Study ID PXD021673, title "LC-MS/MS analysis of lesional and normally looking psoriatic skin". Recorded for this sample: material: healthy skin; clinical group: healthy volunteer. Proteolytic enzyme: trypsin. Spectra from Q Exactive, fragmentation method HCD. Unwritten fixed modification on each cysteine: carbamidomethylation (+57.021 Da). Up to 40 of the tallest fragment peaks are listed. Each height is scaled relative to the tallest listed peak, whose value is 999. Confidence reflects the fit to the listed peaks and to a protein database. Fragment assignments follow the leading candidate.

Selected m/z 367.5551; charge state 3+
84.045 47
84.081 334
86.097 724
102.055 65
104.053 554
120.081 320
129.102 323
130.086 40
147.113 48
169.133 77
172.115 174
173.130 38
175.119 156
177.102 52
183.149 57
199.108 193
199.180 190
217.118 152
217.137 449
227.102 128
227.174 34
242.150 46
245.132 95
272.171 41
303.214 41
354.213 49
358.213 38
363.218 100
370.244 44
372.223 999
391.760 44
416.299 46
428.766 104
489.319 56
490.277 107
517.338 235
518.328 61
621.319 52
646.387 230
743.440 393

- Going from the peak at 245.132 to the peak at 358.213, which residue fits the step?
  Subtraction gives 113.081, which matches the residue mass of leucine or isoleucine (L/I) (113.084).

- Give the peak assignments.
  imm. E-H2O (84.045), imm. K-NH3 (84.081), imm. L/I (86.097), imm. E (102.055), imm. M (104.053), y1 (175.119), internal PE-CO (199.108), internal LL-CO (199.180), a2 (217.137), internal PE (227.102), internal LL (227.174), b2 (245.132), y2 (303.214), b3 (358.213), y6-H2O^2+ (363.218), y6^2+ (372.223), y3 (416.299), y7^2+ (428.766), y5 (646.387), y6 (743.440)

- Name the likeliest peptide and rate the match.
    MLLPETLKR - 99%

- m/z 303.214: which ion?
  The signal at m/z 303.214 corresponds to y2, namely the last 2 residues (KR), charge 1+.

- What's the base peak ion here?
  What appears at m/z 372.223 is y6^2+, namely the last 6 residues (PETLKR), charge 2+.